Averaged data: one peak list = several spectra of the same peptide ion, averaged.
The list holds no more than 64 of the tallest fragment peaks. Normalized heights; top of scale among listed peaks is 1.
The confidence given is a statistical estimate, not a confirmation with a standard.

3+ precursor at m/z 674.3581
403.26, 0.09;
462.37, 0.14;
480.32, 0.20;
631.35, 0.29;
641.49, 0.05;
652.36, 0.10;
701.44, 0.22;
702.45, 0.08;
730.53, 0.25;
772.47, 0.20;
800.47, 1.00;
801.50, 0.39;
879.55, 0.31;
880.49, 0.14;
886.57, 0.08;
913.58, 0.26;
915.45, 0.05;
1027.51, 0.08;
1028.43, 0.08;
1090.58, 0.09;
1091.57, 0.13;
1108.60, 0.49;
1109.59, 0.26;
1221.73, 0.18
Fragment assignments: 480.32 [y4] | 879.55 [y8] | 1108.60 [y10 +NN(deam)] | 1221.73 [y11 +L] | 403.26 [b3 +RN(deam)M] | 800.47 [b7] | 913.58 [b8 +L] | 1027.51 [b9 +N] | 462.37 [y4-H2O] | 1090.58 [y10-H2O] | 1091.57 [y10-NH3] | 701.44 [a6] | 772.47 [a7] | 801.50 [b7 13C] | 880.49 [y8 13C] | 1109.59 [y10 13C]
Likeliest peptide: RN(deam)MINVALNN(deam)GTLQHPVK
Match confidence: tentative
Next best: RNMIN(deam)VALNN(deam)GTLQHPVK, doubtful; RN(deam)MINVALN(deam)NGTLQHPVK, doubtful
The site of the modification is ambiguous.

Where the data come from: The origin of the sample is Escherichia coli. Ions fragmented via HCD. Fragments were measured at unit resolution, so match them within 0.5 m/z.